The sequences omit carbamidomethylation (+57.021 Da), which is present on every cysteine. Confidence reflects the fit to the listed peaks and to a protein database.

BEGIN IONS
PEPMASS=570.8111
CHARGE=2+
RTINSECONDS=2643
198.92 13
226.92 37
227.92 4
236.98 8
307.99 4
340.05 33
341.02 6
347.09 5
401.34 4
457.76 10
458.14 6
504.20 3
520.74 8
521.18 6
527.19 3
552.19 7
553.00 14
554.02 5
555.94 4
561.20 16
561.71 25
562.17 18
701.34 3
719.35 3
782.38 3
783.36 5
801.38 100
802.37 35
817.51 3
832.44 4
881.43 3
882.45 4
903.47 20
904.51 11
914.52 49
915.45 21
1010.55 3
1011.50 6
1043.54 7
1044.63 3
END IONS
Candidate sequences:
1. PELPEVETVK - 0.90
Elemental formula: C51H85N11O18 | Monoisotopic mass: 1139.6074 Da | Matched intensity: 68% | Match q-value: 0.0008
Fragment matches: 801.38 y7 | 914.52 y8 | 226.92 b2 | 802.37 y7+i | 340.05 b3 | 561.71 precursor-18(2+) | 915.45 y8+i | 198.92 a2 | 457.76 y8(2+) | 1043.54 y9 | 458.14 y4-18 | 783.36 y7-18 | 347.09 y3 | 401.34 y7(2+) | 1044.63 y9+i

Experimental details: The sample was sourced from Rhizobium cf. leguminosarum. Conditions of this sample: material: whole cell lysate; treatment: sulfoquinovose. Proteolysis: trypsin. Recorded with CID fragmentation (instrument: LTQ Orbitrap Elite). Fragment masses are of low resolution, good to about 0.5 m/z.